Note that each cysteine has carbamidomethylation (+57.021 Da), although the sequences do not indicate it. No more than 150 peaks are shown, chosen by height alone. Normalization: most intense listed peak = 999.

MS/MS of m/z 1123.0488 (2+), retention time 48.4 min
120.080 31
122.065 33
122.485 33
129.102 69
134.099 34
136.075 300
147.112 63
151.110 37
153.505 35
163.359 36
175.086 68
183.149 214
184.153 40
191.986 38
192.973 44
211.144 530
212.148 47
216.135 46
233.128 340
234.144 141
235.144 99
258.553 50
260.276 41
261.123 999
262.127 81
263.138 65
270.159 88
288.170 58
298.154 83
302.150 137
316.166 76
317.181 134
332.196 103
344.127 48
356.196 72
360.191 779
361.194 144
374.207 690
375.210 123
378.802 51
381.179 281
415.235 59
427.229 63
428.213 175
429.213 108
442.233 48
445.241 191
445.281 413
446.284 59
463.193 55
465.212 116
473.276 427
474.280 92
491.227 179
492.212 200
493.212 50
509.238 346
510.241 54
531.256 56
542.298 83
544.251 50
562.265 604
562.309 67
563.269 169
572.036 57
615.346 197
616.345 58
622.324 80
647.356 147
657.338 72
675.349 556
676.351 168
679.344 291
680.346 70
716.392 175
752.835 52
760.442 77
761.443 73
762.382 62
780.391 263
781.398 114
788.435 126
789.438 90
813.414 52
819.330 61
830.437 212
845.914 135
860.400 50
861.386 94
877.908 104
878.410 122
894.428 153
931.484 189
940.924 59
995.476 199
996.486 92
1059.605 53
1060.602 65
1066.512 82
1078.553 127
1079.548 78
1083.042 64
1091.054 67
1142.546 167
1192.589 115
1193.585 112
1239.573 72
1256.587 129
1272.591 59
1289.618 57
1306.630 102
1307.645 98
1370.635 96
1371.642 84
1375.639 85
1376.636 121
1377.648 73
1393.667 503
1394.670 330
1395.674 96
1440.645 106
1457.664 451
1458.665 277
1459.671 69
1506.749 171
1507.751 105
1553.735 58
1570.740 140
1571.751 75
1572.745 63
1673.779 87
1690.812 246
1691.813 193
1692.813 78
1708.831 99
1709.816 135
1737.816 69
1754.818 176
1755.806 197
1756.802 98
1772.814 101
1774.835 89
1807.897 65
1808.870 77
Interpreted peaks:
- y1 +K, 147.112
- y2 +S, 234.144
- y3 +M[Oxidation], 381.179
- y4 +Q, 509.238
- y5 +I, 622.324
- y6 +G, 679.344
- y7 +T, 780.391
- y8 +N, 894.428
- y9 +T, 995.476
- y10 +F, 1142.546
- y11 +N, 1256.587
- y12 +N, 1370.635
- y13 +S, 1457.664
- y14 +I, 1570.740
- y15 +W[Oxidation], 1772.814
- y18++ +PYV, 1066.512
- b2 +IP, 211.144
- b3 +Y, 374.207
- b4 +V, 473.276
- b5 +W[Oxidation], 675.349
- b6 +I, 788.435
- y1-H2O, 129.102
- y2-H2O, 216.135
- y3-CH4SO, 317.181
- y4-CH4SO, 445.241
- y4-H2O, 491.227
- y4-NH3, 492.212
- y6-CH4SO, 615.346
- y7-CH4SO, 716.392
- y7-H2O, 762.382
- y8-CH4SO, 830.437
- y9-CH4SO, 931.484
- y10-CH4SO, 1078.553
- y11-CH4SO, 1192.589
- y11-NH3, 1239.573
- y12-CH4SO, 1306.630
- y13-CH4SO, 1393.667
- y13-NH3, 1440.645
- y14-CH4SO, 1506.749
- y14-NH3, 1553.735
- y15-CH4SO, 1708.831
- y15-H2O, 1754.818
- y15-H2O++, 877.908
- y15-NH3++, 878.410
- y16-CH4SO, 1807.897
- b3-H2O, 356.196
- b5-H2O, 657.338
- a2, 183.149
- a4, 445.281
- a5, 647.356
- a6, 760.442
- precursor-CH4SO++, 1091.054
- internal PY-CO, 233.128
- internal YV-CO, 235.144
- internal PY, 261.123
- internal YV, 263.138
- internal W[Oxidation]I-CO, 288.170
- internal VW[Oxidation], 302.150
- internal W[Oxidation]I, 316.166
- internal PYV, 360.191
- internal VW[Oxidation]I, 415.235
- internal SNNF, 463.193
- internal YVW[Oxidation], 465.212
- internal PYVW[Oxidation], 562.265
- imm F, 120.080
- imm Y, 136.075
- a2 M+1, 184.153
- b2 M+1, 212.148
- internal PY M+1, 262.127
- internal PYV M+1, 361.194
- b3 M+1, 375.210
- a4 M+1, 446.284
- b4 M+1, 474.280
- y4-NH3 M+1, 493.212
- y4 M+1, 510.241
- internal PYVW[Oxidation] M+1, 563.269
- y6-CH4SO M+1, 616.345
- b5 M+1, 676.351
- y6 M+1, 680.346
- a6 M+1, 761.443
- y7 M+1, 781.398
- b6 M+1, 789.438
- y9 M+1, 996.486
- y10-CH4SO M+1, 1079.548
- y11-CH4SO M+1, 1193.585
- y12-CH4SO M+1, 1307.645
- y12 M+1, 1371.642
- y13-CH4SO M+1, 1394.670
- y13-CH4SO M+2, 1395.674
- y13 M+1, 1458.665
- y13 M+2, 1459.671
- y14-CH4SO M+1, 1507.751
- y14 M+1, 1571.751
- y14 M+2, 1572.745
Candidate: IPYVW[Oxidation]ISNNFTNTGIQM[Oxidation]SK, fairly confident, 90%
Modified residues: oxidation on W5 and oxidation on M17; Monoisotopic mass: 2244.0885 Da; Error: -2.4 ppm; Share of listed intensity explained: 81%; Order not fixed by the main ion series: none

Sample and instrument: This one is from Prevotella intermedia ATCC 25611 = DSM 20706. Sample conditions: strain: ATCC 25611. enzyme=trypsin. Which instrument? Orbitrap Fusion Lumos.